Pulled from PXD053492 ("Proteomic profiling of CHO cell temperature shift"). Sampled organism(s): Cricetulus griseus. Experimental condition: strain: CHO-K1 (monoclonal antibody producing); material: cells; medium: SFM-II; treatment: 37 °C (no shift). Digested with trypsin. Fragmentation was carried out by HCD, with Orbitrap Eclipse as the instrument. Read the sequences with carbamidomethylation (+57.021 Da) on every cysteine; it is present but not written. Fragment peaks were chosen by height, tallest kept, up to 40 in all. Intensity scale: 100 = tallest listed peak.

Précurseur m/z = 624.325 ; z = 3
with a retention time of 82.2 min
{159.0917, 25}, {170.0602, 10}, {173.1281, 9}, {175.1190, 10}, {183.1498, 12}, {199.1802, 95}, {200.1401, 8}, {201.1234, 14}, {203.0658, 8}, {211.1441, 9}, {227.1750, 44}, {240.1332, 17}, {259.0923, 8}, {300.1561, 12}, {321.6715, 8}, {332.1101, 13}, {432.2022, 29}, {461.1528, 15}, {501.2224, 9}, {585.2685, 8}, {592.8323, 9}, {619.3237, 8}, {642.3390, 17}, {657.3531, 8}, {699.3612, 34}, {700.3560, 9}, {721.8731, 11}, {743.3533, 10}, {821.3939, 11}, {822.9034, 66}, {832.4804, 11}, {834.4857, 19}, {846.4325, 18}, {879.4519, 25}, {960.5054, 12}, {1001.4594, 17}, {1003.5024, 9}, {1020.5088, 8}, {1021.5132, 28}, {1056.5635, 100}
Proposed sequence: ILSDEEKPLFGPLPCR (0.99)
Mods: only the fixed ones; Chemical formula: C84H135N21O25S; Calculated mass: 1869.9659 Da; Matched intensity: 71%; Bond coverage: 11 of 15; Protein: E3 ubiquitin-protein ligase (Ubr2, A0A9J7EYS2); Observed mass: 1869.953 Da; Stretches of unproven order: S3-D4, P8-L9, P12-L13, P14-C15
Matched peaks: {"int. LS-CO": 173.1281, "y1": 175.1190, "int. PL-CO": 183.1498, "a2": 199.1802, "int. LS": 201.1234, "int. SD": 203.0658, "int. PL": 211.1441, "b2": 227.1750, "int. EE": 259.0923, "y5^2+": 321.6715, "int. SDE": 332.1101, "y3": 432.2022, "int. SDEE": 461.1528, "y10^2+": 592.8323, "y5": 642.3390, "y11^2+": 657.3531, "y6": 699.3612, "y12^2+": 721.8731, "y14^2+": 822.9034, "y7": 846.4325, "y15^2+": 879.4519, "y9": 1056.5635}